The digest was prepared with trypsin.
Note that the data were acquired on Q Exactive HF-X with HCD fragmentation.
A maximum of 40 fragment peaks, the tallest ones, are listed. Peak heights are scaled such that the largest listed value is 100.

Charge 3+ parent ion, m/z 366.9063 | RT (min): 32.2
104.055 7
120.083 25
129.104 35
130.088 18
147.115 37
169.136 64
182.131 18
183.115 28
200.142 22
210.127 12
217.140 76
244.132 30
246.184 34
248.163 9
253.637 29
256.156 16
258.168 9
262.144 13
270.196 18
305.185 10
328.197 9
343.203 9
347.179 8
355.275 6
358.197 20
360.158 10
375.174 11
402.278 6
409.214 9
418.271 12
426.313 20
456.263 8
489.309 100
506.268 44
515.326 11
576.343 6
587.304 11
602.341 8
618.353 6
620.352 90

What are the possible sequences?
KLLAPGTTAVK
Conf.: 99%
Runners-up: none

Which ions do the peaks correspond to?
* 147.12 = y1 +K
* 246.18 = y2 +V
* 418.27 = y4 +TA
* 576.34 = y6 +GT
* 355.28 = b3 +KLL
* 426.31 = b4 +A
* 129.10 = y1-H2O
* 130.09 = y1-NH3
* 328.20 = y7-H2O++
* 169.14 = b3-H2O++
Apparently also in the isolation window: LREGMPIGTK (3+, m/z 367.88): y2 248.16, b2 270.20, y3 305.19, b4 456.26, y5 515.33, b5 587.30